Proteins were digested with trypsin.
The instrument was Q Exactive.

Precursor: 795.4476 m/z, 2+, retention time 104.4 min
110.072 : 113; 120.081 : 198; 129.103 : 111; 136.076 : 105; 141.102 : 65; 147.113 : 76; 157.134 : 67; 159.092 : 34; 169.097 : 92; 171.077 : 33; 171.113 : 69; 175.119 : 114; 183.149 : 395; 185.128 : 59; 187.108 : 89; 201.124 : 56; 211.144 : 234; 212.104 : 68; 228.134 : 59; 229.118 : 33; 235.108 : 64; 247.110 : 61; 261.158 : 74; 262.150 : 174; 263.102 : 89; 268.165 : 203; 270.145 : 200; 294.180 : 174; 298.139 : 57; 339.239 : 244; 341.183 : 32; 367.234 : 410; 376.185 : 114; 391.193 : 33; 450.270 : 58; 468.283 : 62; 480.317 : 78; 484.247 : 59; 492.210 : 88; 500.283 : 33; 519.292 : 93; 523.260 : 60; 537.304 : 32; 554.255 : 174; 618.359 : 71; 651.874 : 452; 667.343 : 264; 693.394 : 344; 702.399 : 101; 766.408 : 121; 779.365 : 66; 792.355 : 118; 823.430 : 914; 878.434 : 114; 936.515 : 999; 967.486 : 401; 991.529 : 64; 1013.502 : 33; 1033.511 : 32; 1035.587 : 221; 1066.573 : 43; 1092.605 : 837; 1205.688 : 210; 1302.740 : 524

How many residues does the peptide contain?
Length: 15 residues.

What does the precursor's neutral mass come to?
Applying (m/z − 1.00728) × 2 yields 1588.881 Da.

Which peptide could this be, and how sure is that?
VSTPLGVIGVIYESR
Est. probability: 99%

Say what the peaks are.
136.076 → imm Y
169.097 → b2-H2O
171.113 → int(LG)
175.119 → y1
183.149 → int(PL-CO)
187.108 → b2
211.144 → int(PL)
262.150 → y2
268.165 → int(PLG)
270.145 → b3-H2O
367.234 → int(PLGV)
391.193 → y3
480.317 → int(PLGVI)
537.304 → b6-H2O
554.255 → y4
651.874 → y12²⁺
667.343 → y5
693.394 → y13-H2O²⁺
702.399 → y13²⁺
766.408 → y6
823.430 → y7
936.515 → y8
1035.587 → y9
1092.605 → y10
1205.688 → y11
1302.740 → y12

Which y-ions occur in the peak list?
y1, y2, y3, y4, y5, y6, y7, y8, y9, y10, y11, y12 and y13.

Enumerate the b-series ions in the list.
b2.

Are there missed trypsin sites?
No missed cleavages.

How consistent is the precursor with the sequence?
The theoretical m/z is 795.4485, which gives an error of -1.1 ppm.